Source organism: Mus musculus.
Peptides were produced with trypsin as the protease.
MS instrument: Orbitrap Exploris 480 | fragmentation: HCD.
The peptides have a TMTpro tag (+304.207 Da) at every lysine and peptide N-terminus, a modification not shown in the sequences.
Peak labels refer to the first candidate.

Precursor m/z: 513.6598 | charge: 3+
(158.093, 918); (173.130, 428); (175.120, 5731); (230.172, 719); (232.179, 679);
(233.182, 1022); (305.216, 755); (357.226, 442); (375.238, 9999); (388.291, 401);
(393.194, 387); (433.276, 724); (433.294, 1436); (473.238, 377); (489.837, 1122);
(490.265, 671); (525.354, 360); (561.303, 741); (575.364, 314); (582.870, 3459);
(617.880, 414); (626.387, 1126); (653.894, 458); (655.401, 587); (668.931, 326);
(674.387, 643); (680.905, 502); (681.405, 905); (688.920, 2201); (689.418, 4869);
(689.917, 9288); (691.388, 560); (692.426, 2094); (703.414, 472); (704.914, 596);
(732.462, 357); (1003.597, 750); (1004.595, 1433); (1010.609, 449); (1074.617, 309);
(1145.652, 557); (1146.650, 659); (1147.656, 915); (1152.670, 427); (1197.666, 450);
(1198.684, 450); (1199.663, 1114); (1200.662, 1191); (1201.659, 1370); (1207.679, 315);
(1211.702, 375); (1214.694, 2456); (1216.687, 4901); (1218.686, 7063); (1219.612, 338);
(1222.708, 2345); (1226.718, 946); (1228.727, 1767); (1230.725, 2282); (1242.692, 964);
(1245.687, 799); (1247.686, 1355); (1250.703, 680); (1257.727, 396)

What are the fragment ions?
y1 +R 175.120; y3 +SL 375.238; y4 +D 490.265; y5 +A 561.303; y6 +L 674.387; b1 +Q 433.276; b2^2+ +K 433.294; b3^2+ +L 489.837; b4^2+ +A 525.354; b5^2+ +D 582.870; b6^2+ +S 626.387; y1-NH3 158.093; y3-H2O 357.226; y4-NH3 473.238; internal KLAD 732.462; cleaved tag 305.216

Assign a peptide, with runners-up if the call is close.
QKLADSLR (0.99)